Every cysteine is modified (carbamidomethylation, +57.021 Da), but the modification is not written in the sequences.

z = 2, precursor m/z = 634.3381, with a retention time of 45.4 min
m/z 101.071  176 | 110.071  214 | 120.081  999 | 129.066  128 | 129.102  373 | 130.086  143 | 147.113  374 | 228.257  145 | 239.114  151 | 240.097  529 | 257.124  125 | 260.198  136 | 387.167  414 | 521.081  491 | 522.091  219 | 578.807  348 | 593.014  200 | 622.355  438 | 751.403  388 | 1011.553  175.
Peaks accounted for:
ion	m/z
y(1)	147.113
y(2)	260.198
y(6)	622.355
y(7)	751.403
y(9)	1011.553
b(2)	257.124
y(1)-18	129.102
y(1)-17	130.086
b(2)-18	239.114
b(2)-17	240.097
b(3)-17	387.167
a(1)	101.071
internal GA	129.066
immonium F	120.081
Proposed peptide: QQFLESGAFLK
Conf.: 99%
Formula: C59H90N14O17
Theoretical neutral mass: 1266.6608 Da
Mass error: +0.6 ppm
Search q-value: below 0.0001
Protein match: Choline dehydrogenase (CCNA_02725, A0A0H3CBD0)
Residues: 339-349
Order not shown by the fragments: F3-L4, S6-F9

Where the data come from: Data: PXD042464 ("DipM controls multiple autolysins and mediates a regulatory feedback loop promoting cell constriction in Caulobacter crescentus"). The sample was sourced from Caulobacter vibrioides. Experimental condition: strain: NA1000 derivative; material: cells; extract: anti-FLAG co-immunoprecipitation after formaldehyde crosslinking. Enzyme used for proteolysis: trypsin. Peptides were fragmented with HCD and the spectra were recorded on Q Exactive Plus.